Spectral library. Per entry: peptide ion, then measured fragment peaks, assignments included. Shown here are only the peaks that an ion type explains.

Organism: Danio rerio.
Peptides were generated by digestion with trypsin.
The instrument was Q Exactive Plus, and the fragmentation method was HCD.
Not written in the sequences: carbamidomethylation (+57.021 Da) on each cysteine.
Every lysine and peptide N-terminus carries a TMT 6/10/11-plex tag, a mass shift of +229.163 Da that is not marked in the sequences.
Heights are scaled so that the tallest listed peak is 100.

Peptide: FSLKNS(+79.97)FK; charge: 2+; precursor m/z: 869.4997
120.080	9	immonium F
230.169	19	whole tag
376.274	7	y(1)+
377.237	2	b(1)+
464.268	1	b(2)+
523.342	5	y(2)+
592.364	1	y(3)-H3PO4+
706.405	2	y(4)-H3PO4+
820.507	79	precursor-H3PO4++
821.008	100	precursor-H3PO4++ isotope
860.492	1	precursor-H2O++
860.989	2	precursor-NH3++
934.608	1	b(4)+
1048.651	2	b(5)+
1117.673	3	b(6)-H3PO4+
Assignment confidence: 99%

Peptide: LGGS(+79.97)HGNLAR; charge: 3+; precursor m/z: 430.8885
110.071	30	immonium H
158.092	5	y(1)-NH3+
175.119	20	y(1)+
230.170	8	whole tag
246.155	6	y(2)+
332.191	12	b(5)-H3PO4++
334.184	4	y(6)++
359.239	7	y(3)+
360.702	6	b(6)-H3PO4++
398.229	100	precursor-H3PO4+++
400.274	4	b(2)+
417.724	16	b(7)-H3PO4++
425.716	7	y(9)-H3PO4++
457.296	8	b(3)+
473.282	13	y(4)+
513.275	4	y(5)-NH3+
526.317	17	b(4)-H3PO4+
530.303	57	y(5)+
850.424	4	y(9)-H3PO4+
Assignment confidence: 99%